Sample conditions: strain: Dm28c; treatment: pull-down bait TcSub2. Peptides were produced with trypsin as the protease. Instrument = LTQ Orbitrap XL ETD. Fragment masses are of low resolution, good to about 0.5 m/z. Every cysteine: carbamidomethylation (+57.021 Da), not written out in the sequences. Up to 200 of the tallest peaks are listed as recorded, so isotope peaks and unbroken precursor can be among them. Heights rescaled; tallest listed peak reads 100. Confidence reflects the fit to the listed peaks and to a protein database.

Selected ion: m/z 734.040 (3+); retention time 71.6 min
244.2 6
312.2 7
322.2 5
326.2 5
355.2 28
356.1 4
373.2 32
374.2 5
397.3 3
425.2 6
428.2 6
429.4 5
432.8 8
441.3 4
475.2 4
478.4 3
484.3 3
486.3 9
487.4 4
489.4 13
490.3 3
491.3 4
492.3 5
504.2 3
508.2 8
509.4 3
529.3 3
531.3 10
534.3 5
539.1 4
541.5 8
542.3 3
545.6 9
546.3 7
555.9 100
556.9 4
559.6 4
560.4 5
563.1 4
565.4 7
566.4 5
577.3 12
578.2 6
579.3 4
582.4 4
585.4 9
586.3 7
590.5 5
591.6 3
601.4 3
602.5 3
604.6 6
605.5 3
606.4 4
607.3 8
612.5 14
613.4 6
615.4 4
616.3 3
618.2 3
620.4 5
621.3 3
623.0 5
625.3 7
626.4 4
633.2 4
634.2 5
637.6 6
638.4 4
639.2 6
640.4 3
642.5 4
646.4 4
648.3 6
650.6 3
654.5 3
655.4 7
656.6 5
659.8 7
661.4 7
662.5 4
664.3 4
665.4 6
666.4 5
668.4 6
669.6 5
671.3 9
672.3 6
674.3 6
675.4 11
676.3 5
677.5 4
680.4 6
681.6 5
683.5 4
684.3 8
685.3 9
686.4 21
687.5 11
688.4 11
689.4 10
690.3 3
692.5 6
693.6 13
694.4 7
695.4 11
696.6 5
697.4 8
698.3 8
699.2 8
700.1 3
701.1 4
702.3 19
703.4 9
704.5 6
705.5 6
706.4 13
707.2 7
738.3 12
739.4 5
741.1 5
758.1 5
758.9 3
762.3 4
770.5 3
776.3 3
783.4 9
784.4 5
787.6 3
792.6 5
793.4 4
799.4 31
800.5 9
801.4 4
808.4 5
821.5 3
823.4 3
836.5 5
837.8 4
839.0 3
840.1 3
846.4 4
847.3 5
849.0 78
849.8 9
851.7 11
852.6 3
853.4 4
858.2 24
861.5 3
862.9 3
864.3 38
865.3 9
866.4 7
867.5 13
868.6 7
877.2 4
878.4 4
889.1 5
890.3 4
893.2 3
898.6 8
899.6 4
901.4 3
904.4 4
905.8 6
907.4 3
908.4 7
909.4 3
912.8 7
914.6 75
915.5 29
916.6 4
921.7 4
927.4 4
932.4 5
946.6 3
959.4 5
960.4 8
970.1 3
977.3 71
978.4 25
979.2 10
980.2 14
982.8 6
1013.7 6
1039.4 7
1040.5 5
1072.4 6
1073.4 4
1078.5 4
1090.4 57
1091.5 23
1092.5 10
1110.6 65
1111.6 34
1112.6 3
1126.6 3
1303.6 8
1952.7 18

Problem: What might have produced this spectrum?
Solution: SM[Oxidation]QNEEEILPDVITVLEPK, near certain

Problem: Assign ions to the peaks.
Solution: 244.2 y2, 373.2 y3, 486.3 y4, 585.4 y5, 686.4 y6, 799.4 y7, 898.6 y8, 1110.6 y10, 555.9 y10++, 612.5 y11++, 864.3 b7, 977.3 b8, 489.4 b8++, 1090.4 b9, 545.6 b9++, 858.2 b15++, 914.6 b16++, 355.2 y3-H2O, 668.4 y6-H2O, 849.0 b15-H2O++, 356.1 y3-H2O isotope, 374.2 y3 isotope, 687.5 y6 isotope, 800.5 y7 isotope, 865.3 b7 isotope, 899.6 y8 isotope, 978.4 b8 isotope, 1091.5 b9 isotope, 1111.6 y10 isotope